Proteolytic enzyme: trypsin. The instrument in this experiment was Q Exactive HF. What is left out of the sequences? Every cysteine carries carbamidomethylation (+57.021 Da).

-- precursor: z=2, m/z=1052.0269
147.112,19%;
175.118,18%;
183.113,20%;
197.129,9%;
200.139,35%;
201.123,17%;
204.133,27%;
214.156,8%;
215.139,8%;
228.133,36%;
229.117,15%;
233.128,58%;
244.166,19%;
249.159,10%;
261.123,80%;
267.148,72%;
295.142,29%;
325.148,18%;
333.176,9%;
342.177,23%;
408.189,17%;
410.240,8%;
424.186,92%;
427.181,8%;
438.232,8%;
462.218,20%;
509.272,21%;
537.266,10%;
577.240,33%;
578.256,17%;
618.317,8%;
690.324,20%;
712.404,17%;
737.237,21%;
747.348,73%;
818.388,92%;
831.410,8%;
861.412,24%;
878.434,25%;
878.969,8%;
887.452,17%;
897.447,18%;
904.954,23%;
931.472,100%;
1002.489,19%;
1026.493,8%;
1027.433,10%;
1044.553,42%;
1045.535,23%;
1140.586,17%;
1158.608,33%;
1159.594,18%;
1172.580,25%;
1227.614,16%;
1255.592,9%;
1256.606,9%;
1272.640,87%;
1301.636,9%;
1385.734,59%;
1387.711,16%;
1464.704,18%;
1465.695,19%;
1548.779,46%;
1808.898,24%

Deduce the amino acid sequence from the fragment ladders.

The neutral mass calculated from the precursor m/z 1052.0269 and charge 2+ is 2102.039 Da.

y ladder (C-terminus first), start = water + proton (19.018):
y1 147.112: +128.094 = K
y2 204.133: +57.021 = G
y3 333.176: +129.043 = E
y4 462.218: +129.042 = E
y5 577.240: +115.022 = D
y6 690.324: +113.084 = L/I
y7 747.348: +57.024 = G
y8 818.388: +71.040 = A
y9 931.472: +113.084 = L/I
y10 1044.553: +113.081 = L/I
y11 1158.608: +114.055 = N
y12 1272.640: +114.032 = N
y13 1385.734: +113.094 = L/I
y14 1548.779: +163.045 = Y
y16 1808.898: +260.119 = a gap consistent with L/I + M(+15.99), or P + Y
From the last y ion to the whole peptide (MH+): 294.15 = a mass that would fit F + F

From the N-terminus, the b series, with one proton (1.007) as its origin:
b2 295.142: +294.135 = a mass that would fit F + F
b(n) 831.410: +536.268 = a gap, not read here
b(n) 1172.580: +341.170 = a gap, not read here

That gives [gap 294.135][gap 260.119]YLNNLLAGLDEEGK; these steps do not settle the rest. Leu and Ile weigh the same, so both are written L.

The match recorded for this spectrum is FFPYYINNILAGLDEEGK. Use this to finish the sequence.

FF weighs 294.137, for the gap of 294.135.
PY weighs 260.116, for the gap of 260.119.
The whole peptide comes to 2102.036 Da, against 2102.039 measured.

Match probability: 0.99
Fragment matches:
- 147.112: y1
- 204.133: y2
- 333.176: y3
- 462.218: y4
- 577.240: y5
- 690.324: y6
- 747.348: y7
- 818.388: y8
- 931.472: y9
- 1044.553: y10
- 1158.608: y11
- 1272.640: y12
- 1385.734: y13
- 1548.779: y14
- 1808.898: y16
- 904.954: y16 2+
- 295.142: b2
- 831.410: b6
- 1172.580: b9
- 1140.586: y11-H2O
- 267.148: a2
- 200.139: int IN-CO
- 201.123: int LD-CO
- 228.133: int IN
- 229.117: int LD
- 233.128: int PY-CO
- 261.123: int PY
- 342.177: int INN
- 408.189: int FPY
- 424.186: int PYY
- 537.266: int PYYI